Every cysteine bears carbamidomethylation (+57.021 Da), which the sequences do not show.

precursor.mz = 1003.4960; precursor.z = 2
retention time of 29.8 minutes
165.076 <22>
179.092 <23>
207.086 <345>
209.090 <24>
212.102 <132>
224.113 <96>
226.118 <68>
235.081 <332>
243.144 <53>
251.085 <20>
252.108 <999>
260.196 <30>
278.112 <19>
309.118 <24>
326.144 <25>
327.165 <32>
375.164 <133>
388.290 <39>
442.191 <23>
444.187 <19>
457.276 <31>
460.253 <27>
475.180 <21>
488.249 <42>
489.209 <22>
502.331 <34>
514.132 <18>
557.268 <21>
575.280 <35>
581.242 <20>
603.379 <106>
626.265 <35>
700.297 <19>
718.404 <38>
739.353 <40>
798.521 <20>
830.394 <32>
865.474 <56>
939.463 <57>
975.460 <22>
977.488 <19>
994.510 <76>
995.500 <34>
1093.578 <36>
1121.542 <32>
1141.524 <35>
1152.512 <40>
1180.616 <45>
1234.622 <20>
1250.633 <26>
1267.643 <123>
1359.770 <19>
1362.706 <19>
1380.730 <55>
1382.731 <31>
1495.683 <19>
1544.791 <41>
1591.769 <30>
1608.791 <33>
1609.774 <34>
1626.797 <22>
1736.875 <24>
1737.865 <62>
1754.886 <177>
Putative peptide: HNPNYLSSVEFDTNKLK (almost certain)
Mods: none
Molecular formula: C89H136N24O29
Error: -6.5 ppm
Explained intensity: 70%
Bonds covered: 12 of 16
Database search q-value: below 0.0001
Source protein: Glycerol-3-phosphate dehydrogenase (Fjoh_0762, A5FLX1)
Protein positions: 48-64
Neutral mass: 2004.977 Da
Order not shown by the fragments: H1-N2, P3-Y5, L16-K17
Fragment annotation: 260.20 -> y(2) +LK | 388.29 -> y(3) +K | 502.33 -> y(4) +N | 603.38 -> y(5) +T | 718.40 -> y(6) +D | 865.47 -> y(7) +F | 994.51 -> y(8) +E | 1093.58 -> y(9) +V | 1180.62 -> y(10) +S | 1267.64 -> y(11) +S | 1380.73 -> y(12) +L | 1754.89 -> y(15) +PNY | 252.11 -> b(2) +HN | 626.27 -> b(5) +PNY | 739.35 -> b(6) +L | 1141.52 -> b(10) | 977.49 -> y(8)-NH3 | 1736.88 -> y(15)-H2O | 1737.87 -> y(15)-NH3 | 235.08 -> b(2)-NH3 | 224.11 -> a(2) | 212.10 -> int NP | 243.14 -> int NK | 278.11 -> int NY | 326.14 -> int NPN | 375.16 -> int PNY | 457.28 -> int TNKL | 488.25 -> int PNYL | 489.21 -> int NPNY | 575.28 -> int PNYLS

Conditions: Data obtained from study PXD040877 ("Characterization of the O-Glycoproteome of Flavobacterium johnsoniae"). Species: Flavobacterium johnsoniae UW101. Sample details: strain: UW101; material: soluble fraction; extract: SDS-PAGE gel bands, trypsin digest. Proteolysis: trypsin. Note that the instrument was Orbitrap Fusion Lumos.